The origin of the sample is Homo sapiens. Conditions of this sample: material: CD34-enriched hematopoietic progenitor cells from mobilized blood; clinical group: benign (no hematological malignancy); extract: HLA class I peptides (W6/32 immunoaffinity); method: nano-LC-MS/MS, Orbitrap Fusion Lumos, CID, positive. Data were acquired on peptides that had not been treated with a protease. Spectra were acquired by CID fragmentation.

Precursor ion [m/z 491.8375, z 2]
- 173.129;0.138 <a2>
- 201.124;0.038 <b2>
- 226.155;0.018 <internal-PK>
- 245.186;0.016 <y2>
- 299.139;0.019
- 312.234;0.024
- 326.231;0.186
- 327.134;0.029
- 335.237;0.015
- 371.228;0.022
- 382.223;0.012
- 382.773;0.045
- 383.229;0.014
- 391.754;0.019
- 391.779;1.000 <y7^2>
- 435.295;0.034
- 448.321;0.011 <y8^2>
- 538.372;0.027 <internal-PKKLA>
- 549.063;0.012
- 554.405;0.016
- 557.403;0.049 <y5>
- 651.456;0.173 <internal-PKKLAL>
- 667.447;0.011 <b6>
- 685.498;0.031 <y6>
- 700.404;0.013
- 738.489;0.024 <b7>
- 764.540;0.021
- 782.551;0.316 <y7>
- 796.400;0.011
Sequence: SLPKKLALL [99%]
PTMs: none; Elemental formula: C47H87N11O11; Error: +1.8 ppm; Intensity explained: 79%; From protein: Leydig cell tumor 10 kDa protein homolog (C19orf53, Q9UNZ5); Taxon: Homo sapiens; Precursor neutral mass: 981.660 Da; Order not shown by the fragments: K5-L6